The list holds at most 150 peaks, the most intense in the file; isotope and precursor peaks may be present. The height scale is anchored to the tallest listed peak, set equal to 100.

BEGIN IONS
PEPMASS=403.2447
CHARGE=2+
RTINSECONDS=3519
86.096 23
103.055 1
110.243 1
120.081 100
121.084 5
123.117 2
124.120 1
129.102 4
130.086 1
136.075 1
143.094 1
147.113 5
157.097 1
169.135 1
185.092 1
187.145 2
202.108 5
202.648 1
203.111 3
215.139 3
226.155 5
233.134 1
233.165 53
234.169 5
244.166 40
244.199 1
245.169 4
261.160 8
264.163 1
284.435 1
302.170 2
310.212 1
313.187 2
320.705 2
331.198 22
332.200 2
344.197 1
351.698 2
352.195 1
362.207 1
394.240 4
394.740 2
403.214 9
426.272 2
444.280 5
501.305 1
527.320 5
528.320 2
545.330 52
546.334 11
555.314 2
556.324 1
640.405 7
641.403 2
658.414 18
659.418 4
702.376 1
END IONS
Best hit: FLTLSPK
Probability: 0.60
Not ruled out: FLTISPK 0.35
Leucine and isoleucine cannot be told apart here.
Ions assigned for the leading candidate: 120.081: imm. F, 233.165: a2+, 545.330: y5+, 244.166: y2+, 86.096: imm. L/I, 331.198: y3+, 658.414: y6+, 546.334: y5+ 13C, 261.160: b2+, 640.405: y6-H2O+, 121.084: imm. F 13C, 226.155: y2-H2O+, 234.169: a2+ 13C, 444.280: y4+, 527.320: y5-H2O+, 147.113: y1+, 659.418: y6+ 13C, 129.102: y1-H2O+, 394.240: p-H2O++, 245.169: y2+ 13C, 215.139: internal-LT, 187.145: internal-LT-CO, 332.200: y3+ 13C, 302.170: internal-TLS, 641.403: y6-H2O+ 13C, 313.187: y3-H2O+, 528.320: y5-H2O+ 13C, 320.705: y6-H2O++, 426.272: y4-H2O+, 394.740: p-H2O++ 13C, 185.092: internal-SP, 130.086: y1-NH3+, 157.097: internal-SP-CO, 362.207: b3+, 344.197: b3-H2O+, 264.163: y5-H2O++

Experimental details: The study covers Ramazzottius varieornatus and Hypsibius exemplaris. The sample: material: storage cells; treatment: starved 48 h. Digestion of the proteins employed trypsin. Measured on Orbitrap Exploris 480 (HCD).